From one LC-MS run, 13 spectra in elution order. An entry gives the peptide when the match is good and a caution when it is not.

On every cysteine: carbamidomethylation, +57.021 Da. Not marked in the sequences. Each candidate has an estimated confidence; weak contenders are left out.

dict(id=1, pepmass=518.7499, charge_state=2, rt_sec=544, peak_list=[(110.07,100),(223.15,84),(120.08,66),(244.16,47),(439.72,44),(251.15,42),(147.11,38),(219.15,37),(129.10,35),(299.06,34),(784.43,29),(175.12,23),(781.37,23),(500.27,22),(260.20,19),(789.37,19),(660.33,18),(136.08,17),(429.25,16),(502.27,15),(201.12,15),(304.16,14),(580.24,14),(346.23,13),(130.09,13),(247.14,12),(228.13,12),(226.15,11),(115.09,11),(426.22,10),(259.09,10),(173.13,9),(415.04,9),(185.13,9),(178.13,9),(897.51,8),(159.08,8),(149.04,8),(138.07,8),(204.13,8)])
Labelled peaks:
y1	147.11
y7	781.37
y8++	439.72
b2	159.08
y1-H2O	129.10
y1-NH3	130.09
a3	228.13
imm Y	136.08
Matches:
- TGPPSTYADK [0.90]

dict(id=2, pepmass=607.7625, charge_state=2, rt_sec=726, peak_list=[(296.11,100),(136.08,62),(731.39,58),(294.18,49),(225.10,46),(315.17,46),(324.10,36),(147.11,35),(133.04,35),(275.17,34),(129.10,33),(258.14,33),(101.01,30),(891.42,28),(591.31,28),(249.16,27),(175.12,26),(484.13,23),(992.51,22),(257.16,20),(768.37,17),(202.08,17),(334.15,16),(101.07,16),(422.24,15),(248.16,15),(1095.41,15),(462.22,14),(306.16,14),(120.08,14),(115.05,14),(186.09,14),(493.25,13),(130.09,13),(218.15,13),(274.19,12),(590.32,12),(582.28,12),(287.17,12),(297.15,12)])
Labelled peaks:
y1	147.11
y2	218.15
y7	731.39
y8	891.42
b2	324.10
b3	484.13
y1-H2O	129.10
y1-NH3	130.09
a1	133.04
a2	296.11
imm Y	136.08
Matches:
- CYCPSTEVAK [0.90]

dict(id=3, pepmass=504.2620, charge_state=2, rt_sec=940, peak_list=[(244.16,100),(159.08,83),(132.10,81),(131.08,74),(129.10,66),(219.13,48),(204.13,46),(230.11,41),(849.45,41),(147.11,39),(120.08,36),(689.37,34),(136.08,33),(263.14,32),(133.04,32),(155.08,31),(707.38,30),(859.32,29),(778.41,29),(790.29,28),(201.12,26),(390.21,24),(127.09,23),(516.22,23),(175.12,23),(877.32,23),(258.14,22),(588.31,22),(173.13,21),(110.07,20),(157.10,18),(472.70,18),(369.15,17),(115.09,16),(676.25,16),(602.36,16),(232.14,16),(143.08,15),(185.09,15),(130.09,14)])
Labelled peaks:
y1	147.11
y7	707.38
y8	778.41
y9	849.45
b2	159.08
b3	230.11
y1-H2O	129.10
y1-NH3	130.09
y7-H2O	689.37
a2	131.08
Matches:
- SAAASSMAALK [0.90]

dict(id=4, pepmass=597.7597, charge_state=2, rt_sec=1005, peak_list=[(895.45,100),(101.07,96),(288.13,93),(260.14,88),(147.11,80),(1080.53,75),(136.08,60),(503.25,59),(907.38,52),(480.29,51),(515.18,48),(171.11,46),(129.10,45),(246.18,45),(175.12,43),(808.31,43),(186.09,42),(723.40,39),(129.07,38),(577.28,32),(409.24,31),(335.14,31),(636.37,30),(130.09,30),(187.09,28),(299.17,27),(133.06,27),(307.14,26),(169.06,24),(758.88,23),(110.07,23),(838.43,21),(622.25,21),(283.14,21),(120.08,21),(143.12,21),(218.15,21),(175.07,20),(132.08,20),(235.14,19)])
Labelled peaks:
y1	147.11
y2	307.14
y5	622.25
y7	808.31
y8	907.38
b2	288.13
y1-H2O	129.10
y1-NH3	130.09
a2	260.14
Matches:
- TWVADADECK [0.99]

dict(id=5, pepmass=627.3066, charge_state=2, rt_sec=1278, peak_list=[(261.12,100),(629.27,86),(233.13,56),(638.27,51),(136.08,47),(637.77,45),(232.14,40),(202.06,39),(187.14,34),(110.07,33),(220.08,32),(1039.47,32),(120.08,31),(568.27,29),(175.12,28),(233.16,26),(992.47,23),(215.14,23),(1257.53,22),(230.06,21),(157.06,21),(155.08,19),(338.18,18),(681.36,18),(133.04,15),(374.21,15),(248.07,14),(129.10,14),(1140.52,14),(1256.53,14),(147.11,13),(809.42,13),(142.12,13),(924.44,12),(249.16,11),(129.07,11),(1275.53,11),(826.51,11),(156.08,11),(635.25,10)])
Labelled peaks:
y1	175.12
y2	338.18
y4	568.27
y5	681.36
y6	809.42
y7	924.44
y8	1039.47
y9	1140.52
b2	215.14
a2	187.14
imm Y	136.08
Matches:
- LTDDQITEYR [0.99]

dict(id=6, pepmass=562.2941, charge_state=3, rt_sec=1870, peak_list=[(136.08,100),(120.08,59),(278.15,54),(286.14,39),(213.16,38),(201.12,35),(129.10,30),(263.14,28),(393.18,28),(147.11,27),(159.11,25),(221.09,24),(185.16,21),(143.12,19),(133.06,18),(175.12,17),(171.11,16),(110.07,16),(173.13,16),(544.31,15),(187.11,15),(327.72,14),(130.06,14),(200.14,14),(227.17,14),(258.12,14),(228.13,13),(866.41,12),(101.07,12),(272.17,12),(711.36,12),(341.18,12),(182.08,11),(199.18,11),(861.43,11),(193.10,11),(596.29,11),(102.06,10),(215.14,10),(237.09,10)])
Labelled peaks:
y1	147.11
y8	861.43
b6	711.36
y1-H2O	129.10
imm Q	101.07
imm E	102.06
imm H	110.07
imm F	120.08
Matches:
- AHVQQFLATEDALNK [0.60]

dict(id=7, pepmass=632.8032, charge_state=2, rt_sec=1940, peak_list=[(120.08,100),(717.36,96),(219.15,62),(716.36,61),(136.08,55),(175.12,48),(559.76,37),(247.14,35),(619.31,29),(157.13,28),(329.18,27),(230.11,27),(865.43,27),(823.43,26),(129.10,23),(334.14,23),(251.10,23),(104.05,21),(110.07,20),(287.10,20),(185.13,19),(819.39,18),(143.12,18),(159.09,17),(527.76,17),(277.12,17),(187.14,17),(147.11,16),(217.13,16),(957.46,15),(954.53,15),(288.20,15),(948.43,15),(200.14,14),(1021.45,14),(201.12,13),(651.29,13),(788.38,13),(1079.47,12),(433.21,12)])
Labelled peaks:
y1	147.11
y8	865.43
b3	287.10
y1-H2O	129.10
imm M	104.05
Matches:
- GDNITLMMNAGK [0.90]

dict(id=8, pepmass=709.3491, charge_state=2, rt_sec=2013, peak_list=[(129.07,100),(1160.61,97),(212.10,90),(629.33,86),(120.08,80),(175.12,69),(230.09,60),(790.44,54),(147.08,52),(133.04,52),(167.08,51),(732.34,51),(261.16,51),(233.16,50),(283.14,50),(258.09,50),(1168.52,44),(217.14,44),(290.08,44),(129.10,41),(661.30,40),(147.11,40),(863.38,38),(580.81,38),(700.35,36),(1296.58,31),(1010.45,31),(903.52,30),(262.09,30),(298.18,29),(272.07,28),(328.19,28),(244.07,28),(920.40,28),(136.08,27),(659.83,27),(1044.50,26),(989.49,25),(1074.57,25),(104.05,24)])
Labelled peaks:
y1	175.12
y8	790.44
y9	903.52
y11	1160.61
y11++	580.81
y12++	629.33
b2	258.09
a1	133.04
a2	230.09
precursor-H2O++	700.35
Matches:
- CPPCISTAVSGLR [0.90]
Likely interfering peptide: ECPNATCGAGTFMASHFDR, 3+, precursor 710.29. Ions: b2 290.08, y6 732.34, y8 1010.45, y10 1168.52, y12 1296.58

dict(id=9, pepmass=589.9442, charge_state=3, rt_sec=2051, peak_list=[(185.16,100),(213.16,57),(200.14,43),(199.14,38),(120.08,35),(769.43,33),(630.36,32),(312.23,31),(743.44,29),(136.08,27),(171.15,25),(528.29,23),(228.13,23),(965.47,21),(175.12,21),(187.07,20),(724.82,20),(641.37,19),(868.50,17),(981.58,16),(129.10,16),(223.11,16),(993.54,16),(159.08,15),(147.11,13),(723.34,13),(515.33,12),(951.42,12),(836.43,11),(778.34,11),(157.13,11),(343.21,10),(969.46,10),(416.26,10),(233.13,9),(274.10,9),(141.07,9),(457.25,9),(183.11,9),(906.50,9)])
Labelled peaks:
y1	147.11
y13++	778.34
b2	213.16
y1-H2O	129.10
y2-H2O	200.14
a2	185.16
imm F	120.08
Matches:
- VLFCGICHTDLSM(+15.99)AK [0.60]
Likely interfering peptide: VVLVQIANPAR, 2+, precursor 590.36. Ions: y1 175.12, b2 199.14, b3 312.23, y3 343.21, y4 457.25, y5 528.29, y6 641.37, y7 769.43, y8 868.50, y9 981.58

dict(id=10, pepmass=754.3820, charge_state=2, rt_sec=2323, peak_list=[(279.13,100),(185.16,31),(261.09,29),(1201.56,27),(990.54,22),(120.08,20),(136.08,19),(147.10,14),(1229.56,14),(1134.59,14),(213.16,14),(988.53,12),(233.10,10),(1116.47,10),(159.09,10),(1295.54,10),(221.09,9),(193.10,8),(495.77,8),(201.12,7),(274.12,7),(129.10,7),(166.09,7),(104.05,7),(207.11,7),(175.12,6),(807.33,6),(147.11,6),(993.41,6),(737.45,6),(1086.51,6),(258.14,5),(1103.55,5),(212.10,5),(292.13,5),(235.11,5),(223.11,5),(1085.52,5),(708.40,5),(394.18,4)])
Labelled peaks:
y1	175.12
y6	708.40
y9	990.54
y9++	495.77
y11	1134.59
b2	261.09
a2	233.10
int. IGS	258.14
imm M	104.05
imm Y	136.08
Matches:
- MEIGSPNAGLLYSR [0.90]

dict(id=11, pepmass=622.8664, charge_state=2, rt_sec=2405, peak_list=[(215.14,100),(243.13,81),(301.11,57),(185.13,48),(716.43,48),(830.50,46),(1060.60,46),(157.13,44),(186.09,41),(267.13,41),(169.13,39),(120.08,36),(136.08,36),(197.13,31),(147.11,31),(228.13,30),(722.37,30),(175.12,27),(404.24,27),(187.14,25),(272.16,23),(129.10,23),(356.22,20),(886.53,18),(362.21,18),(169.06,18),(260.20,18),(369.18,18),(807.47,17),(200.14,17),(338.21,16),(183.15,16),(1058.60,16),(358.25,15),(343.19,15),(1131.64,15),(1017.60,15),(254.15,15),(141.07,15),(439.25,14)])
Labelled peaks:
y1	175.12
y6	716.43
y8	886.53
y10	1060.60
y11	1131.64
b2	185.13
b3	272.16
b3-H2O	254.15
a2	157.13
Matches:
- IASSGISIVLER [0.99]

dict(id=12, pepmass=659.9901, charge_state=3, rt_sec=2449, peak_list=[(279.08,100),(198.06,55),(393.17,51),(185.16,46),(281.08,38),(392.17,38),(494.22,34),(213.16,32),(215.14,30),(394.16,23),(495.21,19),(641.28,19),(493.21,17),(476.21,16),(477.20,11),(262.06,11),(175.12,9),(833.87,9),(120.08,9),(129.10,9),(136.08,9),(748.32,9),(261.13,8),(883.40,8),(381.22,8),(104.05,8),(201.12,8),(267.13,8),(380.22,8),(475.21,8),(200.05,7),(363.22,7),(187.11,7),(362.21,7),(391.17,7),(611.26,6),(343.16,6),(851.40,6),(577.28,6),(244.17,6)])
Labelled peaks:
y1	175.12
y4	611.26
y5	748.32
y15++	833.87
y16++	883.40
b2	213.16
y16-CH4SO++	851.40
a2	185.16
imm M	104.05
imm F	120.08
Matches:
- VIVSGGSIGEM(+15.99)ALHFCER [0.90]

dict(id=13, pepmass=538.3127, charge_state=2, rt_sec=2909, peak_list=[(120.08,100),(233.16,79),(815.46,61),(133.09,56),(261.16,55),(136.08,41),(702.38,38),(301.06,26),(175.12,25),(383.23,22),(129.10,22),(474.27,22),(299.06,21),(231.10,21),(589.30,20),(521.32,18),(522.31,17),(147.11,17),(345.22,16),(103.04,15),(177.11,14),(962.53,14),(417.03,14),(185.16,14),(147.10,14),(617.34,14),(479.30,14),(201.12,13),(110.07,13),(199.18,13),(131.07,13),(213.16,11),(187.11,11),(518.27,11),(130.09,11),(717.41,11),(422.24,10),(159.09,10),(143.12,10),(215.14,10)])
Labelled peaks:
y1	175.12
y3	345.22
y4	474.27
y6	702.38
y7	815.46
y8	962.53
b2	261.16
a2	233.16
imm F	120.08
Matches:
- LFLLDEGIR [0.99]

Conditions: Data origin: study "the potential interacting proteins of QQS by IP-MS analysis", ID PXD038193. The sample was sourced from Arabidopsis thaliana. The digesting enzyme was trypsin. The fragmentation method was HCD, and the measurements were made on LTQ.